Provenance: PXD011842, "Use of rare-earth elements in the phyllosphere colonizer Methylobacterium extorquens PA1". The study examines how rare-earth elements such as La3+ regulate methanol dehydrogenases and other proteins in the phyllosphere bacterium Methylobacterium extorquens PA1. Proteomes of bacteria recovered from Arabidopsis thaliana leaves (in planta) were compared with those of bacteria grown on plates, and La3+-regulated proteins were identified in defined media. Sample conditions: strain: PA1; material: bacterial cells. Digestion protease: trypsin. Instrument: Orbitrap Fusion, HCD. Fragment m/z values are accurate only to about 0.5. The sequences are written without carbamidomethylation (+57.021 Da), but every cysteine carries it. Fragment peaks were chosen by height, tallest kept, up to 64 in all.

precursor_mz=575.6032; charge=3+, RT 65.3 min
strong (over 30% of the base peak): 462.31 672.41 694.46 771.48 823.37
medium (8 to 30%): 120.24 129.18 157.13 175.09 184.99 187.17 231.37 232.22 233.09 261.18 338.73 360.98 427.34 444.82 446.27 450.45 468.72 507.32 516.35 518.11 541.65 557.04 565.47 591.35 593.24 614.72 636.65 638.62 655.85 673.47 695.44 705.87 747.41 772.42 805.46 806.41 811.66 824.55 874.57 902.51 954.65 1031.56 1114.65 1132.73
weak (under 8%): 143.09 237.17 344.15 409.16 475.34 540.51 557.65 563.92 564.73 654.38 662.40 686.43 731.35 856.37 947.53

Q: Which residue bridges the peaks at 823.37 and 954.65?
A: Difference 131.28, in line with methionine (M) (residue mass 131.04).

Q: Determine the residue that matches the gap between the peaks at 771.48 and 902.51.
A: The gap comes to 131.03. The residue that fits is methionine (M), residue mass 131.04.

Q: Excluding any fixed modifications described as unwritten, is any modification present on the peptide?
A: No, nothing to report.

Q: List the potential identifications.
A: RASIEDVMETMTEGR 0.99

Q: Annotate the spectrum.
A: 175.09 (y1); 232.22 (y2); 462.31 (y4); 593.24 (y5); 694.46 (y6); 823.37 (y7); 954.65 (y8); 705.87 (y12 2+); 672.41 (b6); 771.48 (b7); 902.51 (b8); 1031.56 (b9); 516.35 (b9 2+); 1132.73 (b10); 747.41 (b13 2+); 157.13 (y1-H2O); 344.15 (y3-NH3); 540.51 (b5-NH3); 654.38 (b6-H2O); 507.32 (b9-H2O 2+); 129.18 (a1); 673.47 (b6 13C); 695.44 (y6 13C); 772.42 (b7 13C); 824.55 (y7 13C)

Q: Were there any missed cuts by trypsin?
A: 1 in total, after R1.

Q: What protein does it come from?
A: CBS domain-containing protein (KEC54_12770, A0AAX3WL81), residues 86 to 100 (not unique: other genes encoding it, 2).

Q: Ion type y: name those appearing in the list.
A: y1, y2, y4, y5, y6, y7, y8 and y12.